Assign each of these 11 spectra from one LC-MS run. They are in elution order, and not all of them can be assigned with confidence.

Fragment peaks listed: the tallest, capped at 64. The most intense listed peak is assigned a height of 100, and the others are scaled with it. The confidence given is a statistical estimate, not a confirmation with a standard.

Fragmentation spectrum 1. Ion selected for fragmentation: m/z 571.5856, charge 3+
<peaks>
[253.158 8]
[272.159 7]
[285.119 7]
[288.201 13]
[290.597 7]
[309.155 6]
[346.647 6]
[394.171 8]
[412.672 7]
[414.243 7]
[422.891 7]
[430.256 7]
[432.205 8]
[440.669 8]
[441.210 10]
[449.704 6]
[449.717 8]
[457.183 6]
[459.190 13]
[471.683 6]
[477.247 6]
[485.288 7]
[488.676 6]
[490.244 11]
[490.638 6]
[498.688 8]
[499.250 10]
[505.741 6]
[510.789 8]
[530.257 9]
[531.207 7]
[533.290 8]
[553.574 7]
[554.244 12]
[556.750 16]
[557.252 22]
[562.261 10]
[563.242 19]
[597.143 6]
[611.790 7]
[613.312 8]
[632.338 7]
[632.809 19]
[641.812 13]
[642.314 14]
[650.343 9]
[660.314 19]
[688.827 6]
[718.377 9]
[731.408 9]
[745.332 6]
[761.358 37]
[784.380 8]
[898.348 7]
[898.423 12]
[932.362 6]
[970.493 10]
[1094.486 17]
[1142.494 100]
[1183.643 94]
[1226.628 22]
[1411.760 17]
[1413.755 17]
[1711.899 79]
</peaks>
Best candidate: EDGEGLDVHTIDC[Carbamidomethyl]PR [0.90]
Matched intensity: 20% | Backbone bonds with an ion: 7 of 14 | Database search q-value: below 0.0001
Peak identities: 432.205 (y3), 449.717 (y7++), 490.244 (y8-H2O++), 499.250 (y8++), 613.312 (y10++), 632.809 (y11-H2O++), 641.812 (y11++), 642.314 (y5-H2O), 660.314 (y5), 761.358 (y6), 898.423 (y7), 1094.486 (y9-H2O)

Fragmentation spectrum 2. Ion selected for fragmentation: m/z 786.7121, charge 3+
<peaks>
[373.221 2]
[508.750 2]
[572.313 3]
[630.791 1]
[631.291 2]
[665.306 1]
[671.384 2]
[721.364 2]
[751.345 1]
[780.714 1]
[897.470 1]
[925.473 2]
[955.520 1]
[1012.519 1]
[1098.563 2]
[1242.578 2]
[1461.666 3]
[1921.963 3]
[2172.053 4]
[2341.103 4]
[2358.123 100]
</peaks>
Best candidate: GENHALVHWSESGGPEVQAPTR [0.90]
Matched intensity: 90% | Backbone bonds with an ion: 8 of 21 | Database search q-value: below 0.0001
Peak identities: 373.221 (y3), 572.313 (y5), 630.791 (b11++), 665.306 (b12-H2O++), 671.384 (y6), 721.364 (b7), 780.714 (prec-H2O+++), 897.470 (y8), 925.473 (y17++), 1098.563 (y11), 1242.578 (b11-H2O), 1461.666 (b14), 2172.053 (y20), 2358.123 (prec)

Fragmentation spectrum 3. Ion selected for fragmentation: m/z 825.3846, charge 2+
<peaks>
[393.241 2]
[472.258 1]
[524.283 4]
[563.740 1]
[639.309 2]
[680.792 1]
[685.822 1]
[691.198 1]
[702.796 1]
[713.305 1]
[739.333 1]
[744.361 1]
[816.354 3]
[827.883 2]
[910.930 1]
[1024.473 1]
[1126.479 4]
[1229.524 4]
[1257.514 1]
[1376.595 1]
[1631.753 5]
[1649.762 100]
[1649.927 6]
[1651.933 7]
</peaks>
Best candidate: YFTGVDRGDDMFVK [0.90]
Matched intensity: 78% | Backbone bonds with an ion: 4 of 13 | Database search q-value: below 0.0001
Peak identities: 393.241 (y3), 524.283 (y4), 563.740 (b10++), 639.309 (y5), 702.796 (b12++), 1126.479 (b10), 1229.524 (a11), 1257.514 (b11), 1649.762 (prec)

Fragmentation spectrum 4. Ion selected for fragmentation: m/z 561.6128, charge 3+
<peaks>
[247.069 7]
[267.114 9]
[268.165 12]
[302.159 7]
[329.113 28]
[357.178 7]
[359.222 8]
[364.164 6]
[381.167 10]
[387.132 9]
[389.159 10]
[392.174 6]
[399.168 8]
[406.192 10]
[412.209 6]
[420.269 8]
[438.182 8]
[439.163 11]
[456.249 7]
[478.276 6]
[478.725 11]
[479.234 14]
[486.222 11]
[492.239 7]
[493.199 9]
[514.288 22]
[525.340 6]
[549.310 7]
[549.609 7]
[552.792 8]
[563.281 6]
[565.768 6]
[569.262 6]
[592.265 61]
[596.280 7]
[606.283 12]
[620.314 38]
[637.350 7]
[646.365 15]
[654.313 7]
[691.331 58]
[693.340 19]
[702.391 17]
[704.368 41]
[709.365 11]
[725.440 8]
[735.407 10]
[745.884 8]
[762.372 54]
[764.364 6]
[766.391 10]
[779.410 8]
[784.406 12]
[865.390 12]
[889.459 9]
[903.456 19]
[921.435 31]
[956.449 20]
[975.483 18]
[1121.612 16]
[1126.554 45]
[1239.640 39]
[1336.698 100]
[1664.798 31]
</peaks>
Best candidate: QM[Oxidation]APLGLGHAVWC[Carbamidomethyl]AR [0.99]
Matched intensity: 55% | Backbone bonds with an ion: 10 of 14 | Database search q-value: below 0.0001
Peak identities: 268.165 (int(PLG)), 389.159 (y3-NH3), 406.192 (y3), 478.725 (y8++), 592.265 (y4), 596.280 (b6-H2O), 620.314 (y11++), 691.331 (y5), 704.368 (y13++), 709.365 (b7-H2O), 762.372 (y6), 766.391 (b8-H2O), 784.406 (b8), 903.456 (b9-H2O), 956.449 (y8), 975.483 (b10-NH3), 1126.554 (y10), 1239.640 (y11), 1336.698 (y12)

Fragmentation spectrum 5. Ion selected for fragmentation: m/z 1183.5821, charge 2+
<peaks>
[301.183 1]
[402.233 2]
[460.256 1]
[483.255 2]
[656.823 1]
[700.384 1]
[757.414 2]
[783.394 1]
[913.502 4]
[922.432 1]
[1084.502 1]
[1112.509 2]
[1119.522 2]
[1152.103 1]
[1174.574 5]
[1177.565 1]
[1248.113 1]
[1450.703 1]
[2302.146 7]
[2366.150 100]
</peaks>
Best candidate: TATGVAATQDGM[Oxidation]VAYGVGGALFHR [0.60]; alternatively anything else [0.40]
Peak identities: 483.255 (b6-H2O), 700.384 (y6), 757.414 (y7), 783.394 (y15++), 913.502 (y9), 1174.574 (prec-H2O++), 1450.703 (y14), 2366.150 (prec)

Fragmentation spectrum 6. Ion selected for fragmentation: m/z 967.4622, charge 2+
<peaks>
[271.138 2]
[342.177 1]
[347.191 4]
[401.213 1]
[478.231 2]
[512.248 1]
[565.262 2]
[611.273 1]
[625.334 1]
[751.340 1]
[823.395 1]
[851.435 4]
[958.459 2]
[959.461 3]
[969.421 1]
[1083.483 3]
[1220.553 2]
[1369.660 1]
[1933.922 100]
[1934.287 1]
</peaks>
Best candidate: GGVGASTLAHNFAWSMAEK [0.90]
Matched intensity: 94% | Backbone bonds with an ion: 8 of 18 | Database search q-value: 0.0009
Peak identities: 271.138 (b4), 342.177 (b5), 347.191 (y3), 478.231 (y4), 512.248 (b7-H2O), 565.262 (y5), 625.334 (b8-H2O), 751.340 (y6), 823.395 (y15-H2O++), 851.435 (b10), 958.459 (prec-H2O++), 1083.483 (y9), 1220.553 (y10), 1369.660 (b14), 1933.922 (prec)

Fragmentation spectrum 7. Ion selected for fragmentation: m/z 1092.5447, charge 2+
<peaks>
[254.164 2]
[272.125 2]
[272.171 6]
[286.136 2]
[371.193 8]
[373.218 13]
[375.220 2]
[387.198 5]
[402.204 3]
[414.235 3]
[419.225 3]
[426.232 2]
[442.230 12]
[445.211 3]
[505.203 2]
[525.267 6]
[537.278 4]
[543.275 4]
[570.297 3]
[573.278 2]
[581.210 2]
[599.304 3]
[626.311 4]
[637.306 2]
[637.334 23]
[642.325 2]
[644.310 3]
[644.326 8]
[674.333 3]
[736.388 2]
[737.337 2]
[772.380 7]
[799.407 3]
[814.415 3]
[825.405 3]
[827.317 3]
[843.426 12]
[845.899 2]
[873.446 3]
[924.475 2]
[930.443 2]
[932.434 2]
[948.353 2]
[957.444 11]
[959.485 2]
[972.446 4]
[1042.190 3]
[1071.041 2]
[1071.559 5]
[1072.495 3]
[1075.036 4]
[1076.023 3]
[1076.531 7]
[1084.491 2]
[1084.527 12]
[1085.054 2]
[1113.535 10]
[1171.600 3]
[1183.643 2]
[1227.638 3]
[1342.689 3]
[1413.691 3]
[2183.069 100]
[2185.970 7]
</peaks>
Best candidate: GVDVATTQANGVFTSVTYTPR [0.99]
Matched intensity: 36% | Backbone bonds with an ion: 14 of 20 | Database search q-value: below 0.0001
Peak identities: 254.164 (y2-H2O), 272.125 (b3), 272.171 (y2), 371.193 (b4), 373.218 (y3), 414.235 (a5), 442.230 (b5), 525.267 (b6-H2O), 543.275 (b6), 626.311 (b7-H2O), 637.334 (y5), 644.326 (b7), 736.388 (y6), 772.380 (b8), 825.405 (b9-H2O), 843.426 (b9), 924.475 (y8), 1071.559 (y9), 1113.535 (b12), 1227.638 (y11)

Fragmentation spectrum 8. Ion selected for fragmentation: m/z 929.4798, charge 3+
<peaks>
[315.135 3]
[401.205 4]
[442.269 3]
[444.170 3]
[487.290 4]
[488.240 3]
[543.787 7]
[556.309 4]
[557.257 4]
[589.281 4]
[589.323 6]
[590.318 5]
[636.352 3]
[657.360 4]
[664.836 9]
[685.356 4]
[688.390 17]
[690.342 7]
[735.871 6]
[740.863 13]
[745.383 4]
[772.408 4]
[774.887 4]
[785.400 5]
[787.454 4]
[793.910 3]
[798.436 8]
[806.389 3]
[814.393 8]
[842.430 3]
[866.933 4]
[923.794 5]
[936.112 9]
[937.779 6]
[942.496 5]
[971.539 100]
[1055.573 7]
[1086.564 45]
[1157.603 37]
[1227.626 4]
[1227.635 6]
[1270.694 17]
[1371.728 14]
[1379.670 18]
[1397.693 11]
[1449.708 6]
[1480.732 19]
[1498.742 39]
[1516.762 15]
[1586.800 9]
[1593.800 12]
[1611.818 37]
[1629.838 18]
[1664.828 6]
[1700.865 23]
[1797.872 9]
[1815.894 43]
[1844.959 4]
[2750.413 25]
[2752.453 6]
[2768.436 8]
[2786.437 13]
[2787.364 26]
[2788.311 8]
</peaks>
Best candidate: KIAENELGSLGDTSTLADPSVVDDLVK [0.99]
Matched intensity: 68% | Backbone bonds with an ion: 16 of 26 | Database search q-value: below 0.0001
Peak identities: 401.205 (int(TLAD)), 442.269 (b4), 444.170 (int(AENE)), 543.787 (y10++), 556.309 (b5), 589.323 (y5), 657.360 (a6), 664.836 (b13++), 685.356 (b6), 688.390 (y6), 787.454 (y7), 798.436 (b7), 842.430 (b17-NH3++), 923.794 (prec-NH3+++), 942.496 (b9), 971.539 (y9), 1055.573 (b10), 1086.564 (y10), 1157.603 (y11), 1227.626 (b12), 1270.694 (y12), 1371.728 (y13), 1397.693 (b14-H2O), 1498.742 (b15-H2O), 1516.762 (b15), 1611.818 (b16-H2O), 1629.838 (b16), 1700.865 (b17), 1797.872 (b18-H2O), 1815.894 (b18), 1844.959 (y18), 2786.437 (prec)

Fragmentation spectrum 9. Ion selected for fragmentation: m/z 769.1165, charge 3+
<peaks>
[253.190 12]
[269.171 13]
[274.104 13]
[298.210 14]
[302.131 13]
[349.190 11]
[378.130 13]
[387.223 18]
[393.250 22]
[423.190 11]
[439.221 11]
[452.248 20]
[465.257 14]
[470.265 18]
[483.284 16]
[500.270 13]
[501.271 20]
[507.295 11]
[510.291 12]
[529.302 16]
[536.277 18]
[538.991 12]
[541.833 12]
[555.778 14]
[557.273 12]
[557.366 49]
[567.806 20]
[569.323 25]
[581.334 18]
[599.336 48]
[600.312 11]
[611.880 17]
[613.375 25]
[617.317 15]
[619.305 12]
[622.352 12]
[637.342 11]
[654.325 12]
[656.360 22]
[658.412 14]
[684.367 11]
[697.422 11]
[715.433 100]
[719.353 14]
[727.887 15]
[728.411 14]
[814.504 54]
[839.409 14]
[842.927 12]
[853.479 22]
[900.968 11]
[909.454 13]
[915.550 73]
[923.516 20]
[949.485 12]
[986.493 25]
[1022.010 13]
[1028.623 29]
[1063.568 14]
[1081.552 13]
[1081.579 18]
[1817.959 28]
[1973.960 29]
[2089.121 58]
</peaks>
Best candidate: VSDLLAGPVAGTPVITVGTPITVK [0.90]
Matched intensity: 39% | Backbone bonds with an ion: 11 of 23 | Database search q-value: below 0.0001
Peak identities: 298.210 (int(LLA)), 302.131 (b3), 510.291 (b5-H2O), 557.366 (y5), 581.334 (b6-H2O), 599.336 (b6), 656.360 (b7), 658.412 (y6), 697.422 (y7-H2O), 715.433 (y7), 814.504 (y8), 915.550 (y9), 923.516 (b10), 1028.623 (y10), 1063.568 (b12-H2O), 1081.579 (b12)

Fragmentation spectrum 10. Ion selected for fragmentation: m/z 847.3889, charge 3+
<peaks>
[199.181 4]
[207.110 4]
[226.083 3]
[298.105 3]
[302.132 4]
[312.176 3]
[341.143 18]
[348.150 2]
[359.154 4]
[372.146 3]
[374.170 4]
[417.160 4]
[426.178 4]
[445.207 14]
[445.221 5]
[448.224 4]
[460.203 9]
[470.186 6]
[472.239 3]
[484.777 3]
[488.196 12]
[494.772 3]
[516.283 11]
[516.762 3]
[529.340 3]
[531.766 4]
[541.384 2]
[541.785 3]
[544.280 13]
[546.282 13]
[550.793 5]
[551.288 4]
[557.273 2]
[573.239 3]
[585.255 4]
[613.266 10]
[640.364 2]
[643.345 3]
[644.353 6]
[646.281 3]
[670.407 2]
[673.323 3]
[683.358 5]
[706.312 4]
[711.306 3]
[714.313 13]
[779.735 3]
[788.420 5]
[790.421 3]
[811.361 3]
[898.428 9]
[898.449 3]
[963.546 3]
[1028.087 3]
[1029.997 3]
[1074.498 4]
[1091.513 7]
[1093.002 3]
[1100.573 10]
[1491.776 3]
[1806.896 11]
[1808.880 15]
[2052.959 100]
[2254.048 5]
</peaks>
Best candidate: ADTAEPFEAVVFDSYALTADDHR [0.90]
Matched intensity: 51% | Backbone bonds with an ion: 7 of 22 | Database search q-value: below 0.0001
Peak identities: 302.132 (int(TAE)), 312.176 (y2), 341.143 (b4-H2O), 359.154 (b4), 374.170 (int(EPF)), 417.160 (int(DTAE)), 445.207 (int(AEPF)), 460.203 (a5), 470.186 (b5-H2O), 488.196 (b5), 585.255 (b6), 613.266 (y5), 643.345 (int(PFEAVV)), 714.313 (y6), 898.428 (y8), 1091.513 (y19++), 2052.959 (y18)

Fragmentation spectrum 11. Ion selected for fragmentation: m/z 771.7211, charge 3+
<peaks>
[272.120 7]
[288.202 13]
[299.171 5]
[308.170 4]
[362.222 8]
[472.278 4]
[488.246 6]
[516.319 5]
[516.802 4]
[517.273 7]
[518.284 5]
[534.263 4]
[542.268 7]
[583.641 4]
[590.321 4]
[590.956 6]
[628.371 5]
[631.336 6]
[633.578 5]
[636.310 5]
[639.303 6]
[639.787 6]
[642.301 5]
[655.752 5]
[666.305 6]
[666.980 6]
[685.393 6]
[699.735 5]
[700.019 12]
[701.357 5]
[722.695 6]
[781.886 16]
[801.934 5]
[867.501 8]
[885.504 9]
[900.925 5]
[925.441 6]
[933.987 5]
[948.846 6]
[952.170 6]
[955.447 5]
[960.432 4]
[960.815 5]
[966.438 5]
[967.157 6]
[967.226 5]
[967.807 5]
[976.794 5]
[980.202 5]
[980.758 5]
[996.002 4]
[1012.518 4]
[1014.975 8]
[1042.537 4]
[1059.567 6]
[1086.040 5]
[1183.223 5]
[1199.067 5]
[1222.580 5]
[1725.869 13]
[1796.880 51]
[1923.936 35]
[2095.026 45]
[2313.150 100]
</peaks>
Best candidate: FAGLQAYLGHLQHMDDLDLR [0.90]
Matched intensity: 29% | Backbone bonds with an ion: 8 of 19 | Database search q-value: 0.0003
Peak identities: 288.202 (y2), 299.171 (int(GLQ)), 308.170 (int(LGH)), 516.319 (y4), 517.273 (b5), 631.336 (y5), 722.695 (y19+++), 781.886 (y13++), 1725.869 (y14), 1796.880 (y15), 2095.026 (y18)

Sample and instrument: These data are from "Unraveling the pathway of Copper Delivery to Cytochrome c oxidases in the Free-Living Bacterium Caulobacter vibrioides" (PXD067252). The sample was prepared from Caulobacter vibrioides NA1000. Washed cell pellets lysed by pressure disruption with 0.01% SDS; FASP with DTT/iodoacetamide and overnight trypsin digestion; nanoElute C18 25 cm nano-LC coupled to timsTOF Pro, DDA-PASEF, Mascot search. Cleaved with trypsin. Measured on timsTOF Pro.